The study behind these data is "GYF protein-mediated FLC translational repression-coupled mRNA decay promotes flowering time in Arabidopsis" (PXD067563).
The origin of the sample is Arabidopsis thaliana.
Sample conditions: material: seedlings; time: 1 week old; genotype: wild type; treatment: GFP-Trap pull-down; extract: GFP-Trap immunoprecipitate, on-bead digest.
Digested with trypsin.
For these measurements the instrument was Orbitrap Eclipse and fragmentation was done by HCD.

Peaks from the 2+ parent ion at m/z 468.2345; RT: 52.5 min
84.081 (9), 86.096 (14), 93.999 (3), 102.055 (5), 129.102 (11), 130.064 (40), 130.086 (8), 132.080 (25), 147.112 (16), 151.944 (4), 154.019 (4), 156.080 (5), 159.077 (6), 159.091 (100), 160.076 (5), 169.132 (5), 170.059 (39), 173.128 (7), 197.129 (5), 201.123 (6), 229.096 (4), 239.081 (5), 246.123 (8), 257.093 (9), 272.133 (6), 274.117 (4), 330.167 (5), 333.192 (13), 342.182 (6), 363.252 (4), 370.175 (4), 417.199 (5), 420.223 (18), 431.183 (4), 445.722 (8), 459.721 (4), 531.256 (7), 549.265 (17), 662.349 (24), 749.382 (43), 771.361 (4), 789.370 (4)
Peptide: WSLESWK
How sure: high, 99%
Monoisotopic mass: 934.4549 Da; Mass error: -0.4 ppm; Share of listed intensity explained: 62%; Backbone bonds with an ion: 6 of 6; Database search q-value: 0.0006; Measured neutral mass: 934.454 Da; Stretches of unproven order: none
Fragment ions:
84.081 9 imm. K-NH3
86.096 14 imm. L/I
93.999 3 n/a
102.055 5 imm. E
129.102 11 y_1-H2O
130.064 40 n/a
130.086 8 y_1-NH3
132.080 25 n/a
147.112 16 y_1
151.944 4 n/a
154.019 4 n/a
156.080 5 n/a
159.077 6 n/a
159.091 100 imm. W
160.076 5 n/a
169.132 5 n/a
170.059 39 n/a
173.128 7 internal SL-CO
197.129 5 n/a
201.123 6 internal SL
229.096 4 n/a
239.081 5 n/a
246.123 8 a_2
257.093 9 n/a
272.133 6 n/a
274.117 4 b_2
330.167 5 internal SLE
333.192 13 y_2
342.182 6 n/a
363.252 4 n/a
370.175 4 n/a
417.199 5 internal SLES
420.223 18 y_3
431.183 4 n/a
445.722 8 n/a
459.721 4 p-NH3²⁺
531.256 7 y_4-H2O
549.265 17 y_4
662.349 24 y_5
749.382 43 y_6
771.361 4 n/a
789.370 4 n/a